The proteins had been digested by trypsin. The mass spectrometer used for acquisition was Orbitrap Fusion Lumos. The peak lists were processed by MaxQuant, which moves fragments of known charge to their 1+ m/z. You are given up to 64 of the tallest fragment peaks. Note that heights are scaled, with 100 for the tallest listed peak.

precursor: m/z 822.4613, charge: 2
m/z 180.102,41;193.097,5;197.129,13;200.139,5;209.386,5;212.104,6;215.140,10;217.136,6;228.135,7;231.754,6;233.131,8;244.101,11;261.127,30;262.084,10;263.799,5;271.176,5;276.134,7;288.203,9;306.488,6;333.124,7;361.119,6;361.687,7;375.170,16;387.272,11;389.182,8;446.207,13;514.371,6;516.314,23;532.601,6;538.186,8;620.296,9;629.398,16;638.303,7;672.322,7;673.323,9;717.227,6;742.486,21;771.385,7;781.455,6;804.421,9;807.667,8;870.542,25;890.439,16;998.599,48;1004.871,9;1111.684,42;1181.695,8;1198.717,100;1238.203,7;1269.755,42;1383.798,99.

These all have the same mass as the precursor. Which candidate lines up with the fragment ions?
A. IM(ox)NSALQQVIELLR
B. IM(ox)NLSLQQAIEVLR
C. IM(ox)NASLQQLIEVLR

C

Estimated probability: 0.99
Ions assigned:
288.20 → y2+
387.27 → y3+
516.31 → y4+
629.40 → y5+
742.49 → y6+
870.54 → y7+
998.60 → y8+
1111.68 → y9+
1198.72 → y10+
1269.76 → y11+
1383.80 → y12+
261.13 → b2+
375.17 → b3+
446.21 → b4+
271.18 → y2-NH3+
1181.70 → y10-NH3+
197.13 → b2-CH4SO+
233.13 → a2+
262.08 → internal M(ox)N
333.12 → internal M(ox)NA